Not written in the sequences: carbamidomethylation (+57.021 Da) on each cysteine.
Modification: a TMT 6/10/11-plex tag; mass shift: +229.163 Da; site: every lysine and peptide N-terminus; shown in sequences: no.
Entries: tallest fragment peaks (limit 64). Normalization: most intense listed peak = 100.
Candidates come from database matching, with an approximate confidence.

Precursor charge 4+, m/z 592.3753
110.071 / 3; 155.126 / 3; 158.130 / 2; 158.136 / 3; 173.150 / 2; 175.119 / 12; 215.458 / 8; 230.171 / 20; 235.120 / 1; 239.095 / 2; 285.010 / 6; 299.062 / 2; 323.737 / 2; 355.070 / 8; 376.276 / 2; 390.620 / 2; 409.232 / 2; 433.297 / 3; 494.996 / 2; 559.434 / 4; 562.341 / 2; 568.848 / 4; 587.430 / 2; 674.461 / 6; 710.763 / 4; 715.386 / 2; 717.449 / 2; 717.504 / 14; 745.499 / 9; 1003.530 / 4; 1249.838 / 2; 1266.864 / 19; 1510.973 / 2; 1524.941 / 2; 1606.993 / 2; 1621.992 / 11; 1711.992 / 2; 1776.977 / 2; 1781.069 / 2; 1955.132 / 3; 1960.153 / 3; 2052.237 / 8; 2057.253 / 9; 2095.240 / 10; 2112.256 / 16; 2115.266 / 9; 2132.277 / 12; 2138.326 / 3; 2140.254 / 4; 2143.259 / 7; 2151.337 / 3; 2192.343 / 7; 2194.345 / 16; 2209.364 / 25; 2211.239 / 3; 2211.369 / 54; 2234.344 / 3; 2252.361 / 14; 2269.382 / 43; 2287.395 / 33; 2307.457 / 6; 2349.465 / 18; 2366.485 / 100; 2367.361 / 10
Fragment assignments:
mz,ion
2366.49,parent
230.17,tag ion
717.50,a3
175.12,y1
1621.99,y11
745.50,b3
674.46,b2
559.43,a1
110.07,imm(H)
409.23,y3
1524.94,y10
587.43,b1
Sequences that fit:
- KSAPSTGGVKKPHR [0.90]
Modifications: only the fixed ones; Elemental formula: C94[13C]16H188N26[15N]4O26; Theoretical neutral mass: 2365.4729 Da; Error: -0.3 ppm; Intensity explained: 31%; Neutral mass: 2365.472 Da

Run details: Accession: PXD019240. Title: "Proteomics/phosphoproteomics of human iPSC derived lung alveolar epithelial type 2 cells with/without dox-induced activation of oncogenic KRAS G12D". The biological material was derived from Homo sapiens. Sample details: strain: iPSC line with NKX2-1 GFP and SFTPC tdTomato reporters; material: iPSC-derived alveolar epithelial type 2 cells; genotype: doxycycline-inducible KRAS G12D in AAVS1; extract: whole proteome; tmt mix: doxycycline vs vehicle. The digest was prepared with trypsin. Spectrometer: Q Exactive HF-X. Fragments with a clear isotope pattern were recalculated as singly charged ions.